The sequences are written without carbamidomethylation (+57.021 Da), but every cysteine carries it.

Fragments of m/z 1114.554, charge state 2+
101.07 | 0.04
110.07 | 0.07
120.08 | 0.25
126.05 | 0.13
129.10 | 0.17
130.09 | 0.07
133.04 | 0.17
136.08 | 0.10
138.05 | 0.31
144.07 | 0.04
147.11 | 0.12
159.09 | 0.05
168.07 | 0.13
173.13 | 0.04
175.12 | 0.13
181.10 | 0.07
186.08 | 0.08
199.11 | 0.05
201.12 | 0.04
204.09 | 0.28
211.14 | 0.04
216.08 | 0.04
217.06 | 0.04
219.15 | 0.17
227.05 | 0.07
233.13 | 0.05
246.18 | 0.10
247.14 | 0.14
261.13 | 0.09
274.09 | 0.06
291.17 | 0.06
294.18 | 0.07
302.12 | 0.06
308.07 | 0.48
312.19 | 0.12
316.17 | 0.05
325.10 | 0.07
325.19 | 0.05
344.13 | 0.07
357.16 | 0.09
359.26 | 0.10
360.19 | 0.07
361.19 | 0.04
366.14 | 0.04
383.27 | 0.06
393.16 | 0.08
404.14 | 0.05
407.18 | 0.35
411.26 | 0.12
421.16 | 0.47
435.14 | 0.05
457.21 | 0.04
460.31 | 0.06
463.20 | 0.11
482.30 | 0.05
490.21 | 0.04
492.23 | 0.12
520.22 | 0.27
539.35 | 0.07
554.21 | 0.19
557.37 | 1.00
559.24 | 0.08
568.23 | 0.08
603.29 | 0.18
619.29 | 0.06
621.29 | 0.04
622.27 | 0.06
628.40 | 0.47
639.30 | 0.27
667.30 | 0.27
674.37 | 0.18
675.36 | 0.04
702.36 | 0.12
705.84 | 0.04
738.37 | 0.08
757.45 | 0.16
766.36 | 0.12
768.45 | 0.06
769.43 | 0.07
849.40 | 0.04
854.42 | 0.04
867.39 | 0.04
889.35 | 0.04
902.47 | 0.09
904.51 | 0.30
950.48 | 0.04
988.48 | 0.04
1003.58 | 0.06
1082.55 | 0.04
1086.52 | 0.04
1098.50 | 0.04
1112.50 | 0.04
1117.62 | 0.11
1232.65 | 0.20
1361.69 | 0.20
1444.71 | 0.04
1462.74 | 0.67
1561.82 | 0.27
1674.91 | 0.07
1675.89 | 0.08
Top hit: FVCM(ox)LVTEDNVFEAPTLVK
Match confidence: 0.99
Bond coverage: 17 of 18
From protein: CD166 antigen (Alcam, Q61490)
Protein's organism: Mus musculus
Residues whose order the peaks leave open: F1-V2
Fragment ions: 120.08 -> imm(F); 129.10 -> y1-H2O+; 130.09 -> y1-NH3+; 133.04 -> imm(C(cam)); 147.11 -> y1+; 173.13 -> int VT-CO; 181.10 -> int PT-H2O; 199.11 -> int PT; 201.12 -> int VT; 219.15 -> a2+; 233.13 -> int M(ox)L-CO; 246.18 -> y2+; 247.14 -> b2+; 261.13 -> int M(ox)L; 294.18 -> int PTL-H2O; 308.07 -> int CM(ox); 312.19 -> int PTL; 359.26 -> y3+; 360.19 -> int M(ox)LV; 407.18 -> b3+; 411.26 -> int PTLV; 421.16 -> int CM(ox)L; 460.31 -> y4+; 520.22 -> int VCM(ox)L; 539.35 -> y5-H2O+; 554.21 -> b4+; 557.37 -> y5+; 603.29 -> b5-CH4SO+; 628.40 -> y6+; 639.30 -> a5+; 667.30 -> b5+; 702.36 -> b6-CH4SO+; 738.37 -> a6+; 757.45 -> y7+; 766.36 -> b6+; 849.40 -> b7-H2O+; 902.47 -> y16-H2O++; 904.51 -> y8+; 1003.58 -> y9+; 1082.55 -> p-CH4SO++; 1117.62 -> y10+; 1232.65 -> y11+; 1361.69 -> y12+; 1462.74 -> y13+; 1561.82 -> y14+; 1674.91 -> y15+

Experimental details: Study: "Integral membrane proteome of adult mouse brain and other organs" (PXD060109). The sample is from Mus musculus. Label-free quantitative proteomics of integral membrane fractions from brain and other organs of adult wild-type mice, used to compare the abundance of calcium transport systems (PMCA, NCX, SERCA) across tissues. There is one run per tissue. Sample details: genotype: wild type; material: forebrain; extract: integral membrane fraction (carbonate-extracted); time: adult. Cleaved with trypsin.